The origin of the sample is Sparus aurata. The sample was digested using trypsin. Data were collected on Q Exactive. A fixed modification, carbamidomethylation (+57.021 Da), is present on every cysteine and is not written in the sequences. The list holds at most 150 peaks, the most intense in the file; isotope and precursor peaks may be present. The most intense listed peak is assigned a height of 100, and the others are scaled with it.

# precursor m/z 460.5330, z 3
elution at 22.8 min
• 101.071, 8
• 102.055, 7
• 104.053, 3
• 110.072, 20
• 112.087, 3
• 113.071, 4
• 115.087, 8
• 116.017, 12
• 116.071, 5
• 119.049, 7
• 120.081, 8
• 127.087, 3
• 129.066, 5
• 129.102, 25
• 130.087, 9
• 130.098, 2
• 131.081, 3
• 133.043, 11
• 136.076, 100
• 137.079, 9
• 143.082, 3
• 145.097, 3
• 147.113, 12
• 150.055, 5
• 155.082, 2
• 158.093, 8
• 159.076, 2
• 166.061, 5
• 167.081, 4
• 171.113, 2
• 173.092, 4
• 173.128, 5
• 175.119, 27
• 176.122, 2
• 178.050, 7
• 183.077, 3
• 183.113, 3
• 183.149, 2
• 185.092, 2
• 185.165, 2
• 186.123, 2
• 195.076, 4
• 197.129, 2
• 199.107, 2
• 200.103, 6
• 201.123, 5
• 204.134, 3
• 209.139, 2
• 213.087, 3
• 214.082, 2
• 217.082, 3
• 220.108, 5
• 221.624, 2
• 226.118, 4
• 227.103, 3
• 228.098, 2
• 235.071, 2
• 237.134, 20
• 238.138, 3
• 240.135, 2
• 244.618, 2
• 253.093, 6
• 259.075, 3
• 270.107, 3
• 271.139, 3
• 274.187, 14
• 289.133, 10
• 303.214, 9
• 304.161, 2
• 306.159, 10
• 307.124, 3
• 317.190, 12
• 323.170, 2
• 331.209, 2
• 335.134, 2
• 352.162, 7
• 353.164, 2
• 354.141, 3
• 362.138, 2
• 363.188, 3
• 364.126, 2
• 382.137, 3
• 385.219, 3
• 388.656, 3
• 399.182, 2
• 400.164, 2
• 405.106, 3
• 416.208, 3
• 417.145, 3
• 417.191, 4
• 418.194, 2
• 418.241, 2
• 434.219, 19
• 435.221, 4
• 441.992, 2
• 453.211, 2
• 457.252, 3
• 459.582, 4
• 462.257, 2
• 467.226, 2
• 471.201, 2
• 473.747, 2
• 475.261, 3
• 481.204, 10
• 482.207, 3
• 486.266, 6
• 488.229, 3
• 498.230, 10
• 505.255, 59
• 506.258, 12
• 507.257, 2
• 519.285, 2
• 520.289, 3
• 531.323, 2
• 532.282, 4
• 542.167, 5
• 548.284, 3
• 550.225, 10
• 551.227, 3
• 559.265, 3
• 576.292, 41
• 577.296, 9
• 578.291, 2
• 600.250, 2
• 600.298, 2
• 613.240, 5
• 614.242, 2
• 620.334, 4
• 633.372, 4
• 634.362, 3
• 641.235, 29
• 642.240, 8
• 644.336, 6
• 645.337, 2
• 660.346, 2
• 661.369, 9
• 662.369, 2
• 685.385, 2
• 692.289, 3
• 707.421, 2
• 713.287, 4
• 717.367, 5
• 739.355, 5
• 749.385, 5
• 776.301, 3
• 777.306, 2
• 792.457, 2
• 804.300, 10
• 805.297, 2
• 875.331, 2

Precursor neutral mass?
It is 1378.577 Da, since (m/z − 1.00728) × 3 gives that value.

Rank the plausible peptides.
VHDECYAAQMR, high

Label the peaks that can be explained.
[(101.071, "immonium Q"), (102.055, "immonium E"), (104.053, "immonium M"), (110.072, "immonium H"), (112.087, "immonium R-NH3"), (115.087, "int(AA-CO)"), (133.043, "immonium C(cam)"), (136.076, "immonium Y"), (137.079, "immonium Y 13C"), (143.082, "int(AA)"), (158.093, "y1-NH3"), (175.119, "y1"), (176.122, "y1 13C"), (200.103, "int(AQ)"), (209.139, "a2"), (237.134, "b2"), (238.138, "b2 13C"), (244.618, "y4-NH3++"), (253.093, "int(HD)"), (271.139, "int(AAQ)"), (289.133, "y2-NH3"), (306.159, "y2"), (352.162, "b3"), (353.164, "b3 13C"), (364.126, "int(HDE-H2O)"), (382.137, "int(HDE)"), (405.106, "int(DEC)"), (416.208, "y3-H2O"), (417.191, "y3-NH3"), (418.194, "y3-NH3 13C"), (434.219, "y3"), (435.221, "y3 13C"), (453.211, "a4"), (481.204, "b4"), (482.207, "b4 13C"), (488.229, "y4-NH3"), (505.255, "y4"), (506.258, "y4 13C"), (507.257, "y4 13C2"), (542.167, "int(HDEC)"), (559.265, "y5-NH3"), (576.292, "y5"), (577.296, "y5 13C"), (613.240, "a5"), (614.242, "a5 13C"), (641.235, "b5"), (642.240, "b5 13C"), (739.355, "y6"), (776.301, "a6"), (777.306, "a6 13C"), (804.300, "b6"), (805.297, "b6 13C"), (875.331, "b7")]
Probable second peptide in the scan: IDRYLPTTDKR, 3+, precursor 459.92. Ions: y2 303.214, b3 385.219, y3 418.241, y4 519.285, b4 548.284, y5 620.334, b5 661.369